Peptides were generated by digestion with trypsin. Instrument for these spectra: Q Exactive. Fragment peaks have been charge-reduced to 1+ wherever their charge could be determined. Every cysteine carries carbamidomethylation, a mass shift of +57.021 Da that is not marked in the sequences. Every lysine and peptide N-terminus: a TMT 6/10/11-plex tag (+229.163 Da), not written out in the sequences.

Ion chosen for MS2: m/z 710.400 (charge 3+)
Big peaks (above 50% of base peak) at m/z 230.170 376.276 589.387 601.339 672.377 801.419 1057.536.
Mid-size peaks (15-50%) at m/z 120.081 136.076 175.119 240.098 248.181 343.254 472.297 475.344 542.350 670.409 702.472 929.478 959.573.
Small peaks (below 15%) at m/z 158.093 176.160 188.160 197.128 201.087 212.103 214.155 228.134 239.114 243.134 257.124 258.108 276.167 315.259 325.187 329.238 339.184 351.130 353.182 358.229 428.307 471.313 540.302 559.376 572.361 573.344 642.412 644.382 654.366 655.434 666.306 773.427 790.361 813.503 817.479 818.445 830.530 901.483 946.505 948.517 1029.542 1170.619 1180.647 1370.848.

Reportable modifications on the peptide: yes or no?
No, none.

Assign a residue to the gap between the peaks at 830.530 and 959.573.
A difference of 129.043 is observed; it matches glutamate (E), residue mass 129.043.

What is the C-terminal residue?
Lysine [K].

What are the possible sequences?
LEEAEQQIEQLNVK 0.99

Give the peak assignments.
ion	m/z
internal EA	201.087
internal LN	228.134
cleaved tag	230.170
internal EQ-H2O	240.098
internal IE	243.134
internal QQ	257.124
internal EQ	258.108
a1+	315.259
b1+	343.254
y1+	376.276
b2+	472.297
y2+	475.344
y3-NH3+	572.361
a3+	573.344
y3+	589.387
b3+	601.339
a4+	644.382
b4-H2O+	654.366
b4+	672.377
y4+	702.472
a5+	773.427
b5+	801.419
y5-NH3+	813.503
y5+	830.530
a6+	901.483
b6+	929.478
y6+	959.573
a7+	1029.542
b7+	1057.536
b8+	1170.619

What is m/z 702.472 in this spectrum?
Ion y4+ is the peak at m/z 702.472: the last 4 residues (LNVK), charge 1+.

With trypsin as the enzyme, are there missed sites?
No.